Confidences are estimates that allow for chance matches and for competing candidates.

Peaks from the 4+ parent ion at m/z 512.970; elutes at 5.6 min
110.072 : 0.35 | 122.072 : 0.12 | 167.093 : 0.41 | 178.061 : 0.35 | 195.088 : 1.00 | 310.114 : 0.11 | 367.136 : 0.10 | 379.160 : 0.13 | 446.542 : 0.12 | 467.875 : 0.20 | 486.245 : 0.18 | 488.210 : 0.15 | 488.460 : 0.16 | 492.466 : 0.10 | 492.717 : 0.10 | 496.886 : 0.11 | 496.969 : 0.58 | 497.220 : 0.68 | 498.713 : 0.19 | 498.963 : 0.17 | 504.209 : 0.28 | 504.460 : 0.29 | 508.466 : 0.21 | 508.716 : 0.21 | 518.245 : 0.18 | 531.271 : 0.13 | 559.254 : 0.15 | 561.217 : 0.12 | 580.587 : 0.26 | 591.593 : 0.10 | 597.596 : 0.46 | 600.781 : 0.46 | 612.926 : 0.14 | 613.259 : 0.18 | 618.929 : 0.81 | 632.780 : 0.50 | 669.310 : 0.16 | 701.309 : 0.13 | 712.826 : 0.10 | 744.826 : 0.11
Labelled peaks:
- 110.072: imm H
- 167.093: a2
- 195.088: b2
- 310.114: b3
- 367.136: b4
- 467.875: y12³⁺
- 486.245: y8-CH4SO²⁺
- 496.886: y13³⁺
- 496.969: precursor-CH4SO⁴⁺
- 497.220: precursor-CH4SO⁴⁺ iso1
- 498.713: y18⁴⁺
- 498.963: y18⁴⁺ iso1
- 508.466: precursor-H2O⁴⁺
- 508.716: precursor-NH3⁴⁺
- 518.245: y8²⁺
- 531.271: y4
- 561.217: b6
- 580.587: y16³⁺
- 600.781: y11-CH4SO²⁺
- 618.929: y17³⁺
- 632.780: y11²⁺
- 669.310: y12-CH4SO²⁺
- 701.309: y12²⁺
- 712.826: y13-CH4SO²⁺
- 744.826: y13²⁺
Candidates: {"GHDGGHSHGGDM[Oxidation]SNRPVC[Carbamidomethyl]R": 0.90}
PTMs: oxidation on M12 and carbamidomethylation on C18
Elemental formula: C78H121N33O29S2
Intensity explained: 72%
Cleavages seen: 9 of 18
From protein: Serine/threonine-protein phosphatase 1 regulatory subunit 10 (PPP1R10, Q96QC0)
Position in protein: 895-913

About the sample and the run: Biological source: Homo sapiens. The sample: strain: U2OS; material: cells; extract: SUMO-modified peptides enriched; method: Q Exactive HF, fractionated; fraction: fraction 2. The peptides result from digestion with trypsin. Fragment ions were generated by HCD.